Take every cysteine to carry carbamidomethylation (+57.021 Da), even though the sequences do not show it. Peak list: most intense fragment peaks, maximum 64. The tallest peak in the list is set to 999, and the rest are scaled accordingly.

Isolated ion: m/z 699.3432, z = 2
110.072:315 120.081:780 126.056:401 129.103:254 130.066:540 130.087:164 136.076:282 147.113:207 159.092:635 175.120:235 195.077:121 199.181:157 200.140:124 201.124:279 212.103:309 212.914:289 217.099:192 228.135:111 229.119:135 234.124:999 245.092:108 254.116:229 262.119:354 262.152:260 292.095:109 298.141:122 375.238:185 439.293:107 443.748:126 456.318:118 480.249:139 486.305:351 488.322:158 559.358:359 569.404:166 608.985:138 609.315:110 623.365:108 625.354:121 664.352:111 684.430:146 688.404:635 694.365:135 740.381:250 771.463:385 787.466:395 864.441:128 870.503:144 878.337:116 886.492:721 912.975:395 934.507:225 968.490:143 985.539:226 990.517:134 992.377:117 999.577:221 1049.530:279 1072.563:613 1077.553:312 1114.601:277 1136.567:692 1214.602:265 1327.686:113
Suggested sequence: NFSDM(ox)VEALISR (prob. 0.99)
PTMs: oxidation on M5
Calculated mass: 1396.6657 Da
Precursor error: +4.4 ppm
Share of listed intensity explained: 39%
Backbone bonds with an ion: 10 of 11
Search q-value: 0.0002
Protein: E3 ubiquitin-protein ligase rnf213-alpha-like isoform X1 (LOC100537840, A0AC58J3W9)
Location: 678-689
Taxon: Danio rerio
Order taken from the database: N1-F2
Fragment assignments: 120.081 immonium F, 175.120 y(1), 234.124 a(2), 245.092 b(2)-NH3, 262.119 b(2), 262.152 y(2), 375.238 y(3), 488.322 y(4), 559.358 y(5), 688.404 y(6), 787.466 y(7), 870.503 y(8)-CH4SO, 934.507 y(8), 985.539 y(9)-CH4SO, 1049.530 y(9), 1072.563 y(10)-CH4SO, 1136.567 y(10)

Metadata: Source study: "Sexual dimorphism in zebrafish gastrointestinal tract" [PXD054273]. Species of origin: Danio rerio. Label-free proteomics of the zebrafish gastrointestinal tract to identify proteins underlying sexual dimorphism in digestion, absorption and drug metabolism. The sample: material: gastrointestinal tract. Peptides were generated by digestion with trypsin. MS instrument: Q Exactive HF | fragmentation: HCD.